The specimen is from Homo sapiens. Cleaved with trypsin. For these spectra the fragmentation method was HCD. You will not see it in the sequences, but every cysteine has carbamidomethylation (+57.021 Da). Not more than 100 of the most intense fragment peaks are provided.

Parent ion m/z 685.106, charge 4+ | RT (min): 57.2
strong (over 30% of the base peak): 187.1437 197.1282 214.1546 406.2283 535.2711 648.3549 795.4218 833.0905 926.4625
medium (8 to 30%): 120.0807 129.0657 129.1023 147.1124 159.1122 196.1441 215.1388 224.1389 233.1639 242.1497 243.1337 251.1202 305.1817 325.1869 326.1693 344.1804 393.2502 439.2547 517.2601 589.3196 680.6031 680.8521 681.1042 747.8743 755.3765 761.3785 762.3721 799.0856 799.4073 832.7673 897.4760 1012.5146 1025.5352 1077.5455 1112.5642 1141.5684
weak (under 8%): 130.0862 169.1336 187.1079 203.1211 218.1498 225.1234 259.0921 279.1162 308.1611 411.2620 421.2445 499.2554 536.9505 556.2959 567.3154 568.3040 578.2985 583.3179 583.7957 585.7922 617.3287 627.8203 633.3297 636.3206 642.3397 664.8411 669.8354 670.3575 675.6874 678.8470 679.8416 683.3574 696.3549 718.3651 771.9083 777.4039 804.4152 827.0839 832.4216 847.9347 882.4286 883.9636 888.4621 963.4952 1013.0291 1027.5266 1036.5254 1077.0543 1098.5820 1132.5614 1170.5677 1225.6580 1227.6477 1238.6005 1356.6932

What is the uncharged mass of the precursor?
Applying (m/z − 1.00728) × 4 yields 2736.395 Da.

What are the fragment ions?
795.4218 -> y7 | 648.3549 -> y6 | 926.4625 -> y8 | 535.2711 -> y5 | 187.1437 -> internal-IT-CO | 214.1546 -> a2 | 197.1282 -> internal-IT-H2O | 406.2283 -> y4 | 215.1388 -> internal-IT | 120.0807 -> F immonium | 680.8521 -> prec-NH3++++ | 326.1693 -> b3-NH3 | 832.7673 -> y22+++ | 1112.5642 -> y10 | 681.1042 -> prec-NH3++++ isotope | 1141.5684 -> y20++ | 680.6031 -> prec-H2O++++ | 305.1817 -> y3 | 224.1389 -> b2-H2O | 517.2601 -> y5-H2O | 242.1497 -> b2 | 1025.5352 -> y9 | 747.8743 -> b13-H2O++ | 251.1202 -> internal-MF-CO | 761.3785 -> y20+++ | 897.4760 -> b16-H2O++ | 344.1804 -> internal-TIE | 129.1023 -> y1-H2O | 243.1337 -> internal-IE | 439.2547 -> b4-NH3 | 325.1869 -> b3-H2O | 147.1124 -> y1 | 159.1122 -> internal-SV-CO | 718.3651 -> y19+++ | 279.1162 -> internal-MF | 696.3549 -> b6-H2O | 218.1498 -> y2 | 847.9347 -> b15-H2O++ | 804.4152 -> b14-H2O++ | 567.3154 -> b5-H2O | 259.0921 -> internal-EE | 225.1234 -> b2-NH3 | 1036.5254 -> b18-H2O++ | 130.0862 -> y1-NH3 | 1238.6005 -> b11-NH3 | 1077.0543 -> y19++ | 683.3574 -> b12-H2O++ | 583.7957 -> b10-H2O++ | 1132.5614 -> y20-H2O++ | 1225.6580 -> y11 | 187.1079 -> internal-SV

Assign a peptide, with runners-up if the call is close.
QITIEEGEQRAKELSVMFIETSAK - near certain

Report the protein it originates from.
Ras-related protein Rab-6B (RAB6B, Q9NRW1), residues 135 to 158.

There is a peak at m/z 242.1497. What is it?
The signal at m/z 242.1497 corresponds to b2, namely the first 2 residues (QI), charge 1+.